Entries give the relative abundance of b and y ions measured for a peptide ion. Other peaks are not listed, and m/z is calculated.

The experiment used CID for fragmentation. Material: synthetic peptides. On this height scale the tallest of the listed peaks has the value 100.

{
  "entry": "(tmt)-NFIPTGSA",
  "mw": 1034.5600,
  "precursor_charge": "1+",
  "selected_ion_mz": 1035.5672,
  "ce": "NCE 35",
  "x": [344.213, 432.209, 491.282, 545.293, 604.366, 701.418, 802.466, 859.488, 946.520],
  "ab": [11, 3, 42, 2, 100, 1, 6, 7, 13],
  "assignment": ["b1+", "y5+", "b2+", "y6+", "b3+", "b4+", "b5+", "b6+", "b7+"]
}

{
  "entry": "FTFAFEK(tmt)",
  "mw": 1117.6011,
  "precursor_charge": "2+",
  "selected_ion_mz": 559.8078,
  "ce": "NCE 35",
  "x": [249.123, 376.276, 396.192, 435.750, 467.229, 486.274, 505.318, 614.297, 652.387, 723.424, 743.340, 870.492],
  "ab": [8, 60, 11, 57, 41, 6, 94, 27, 100, 35, 17, 21],
  "assignment": ["b2+", "y1+", "b3+", "y5++", "b4+", "y6++", "y2+", "b5+", "y3+", "y4+", "b6+", "y5+"]
}

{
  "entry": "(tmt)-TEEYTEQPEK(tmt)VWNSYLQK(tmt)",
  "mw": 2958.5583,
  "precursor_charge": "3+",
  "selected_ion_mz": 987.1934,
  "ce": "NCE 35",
  "x": [376.276, 460.260, 504.334, 584.322, 589.303, 617.418, 752.366, 780.482, 812.485, 847.438, 853.414, 867.514, 877.006, 896.972, 925.532, 1047.033, 1054.083, 1090.549, 1104.607, 1110.515, 1167.636, 1172.081, 1186.139, 1207.568, 1228.623, 1250.660, 1266.704, 1292.652, 1315.181, 1336.611, 1753.005],
  "ab": [41, 12, 18, 6, 29, 18, 18, 18, 35, 82, 18, 24, 6, 76, 100, 24, 12, 18, 18, 53, 47, 35, 29, 12, 24, 18, 24, 29, 18, 18, 6],
  "assignment": ["y1+", "b2+", "y2+", "y7++", "b3+", "y3+", "b4+", "y4+", "y9++", "b10++", "b5+", "y5+", "y10++", "b11++", "y11++", "b13++", "y13++", "b14++", "y14++", "b7+", "y7+", "b15++", "y15++", "b8+", "b16++", "y16++", "y8+", "b17++", "y17++", "b9+", "y10+"]
}

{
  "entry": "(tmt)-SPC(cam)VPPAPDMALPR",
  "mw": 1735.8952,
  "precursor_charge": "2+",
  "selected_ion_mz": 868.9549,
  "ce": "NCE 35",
  "x": [272.172, 317.202, 456.293, 532.781, 574.286, 582.316, 587.333, 673.354, 710.857, 770.407, 799.413, 870.450, 938.497, 967.503, 1064.556, 1150.576, 1163.624, 1323.655, 1352.654, 1420.708, 1465.738],
  "ab": [1, 11, 1, 8, 23, 5, 40, 46, 4, 2, 8, 1, 5, 9, 100, 19, 5, 2, 1, 25, 3],
  "assignment": ["y2+", "b1+", "y4+", "y10++", "b3+", "y11++", "y5+", "b4+", "y13++", "b5+", "y7+", "y8+", "b7+", "y9+", "y10+", "b9+", "y11+", "y12+", "b11+", "y13+", "b12+"]
}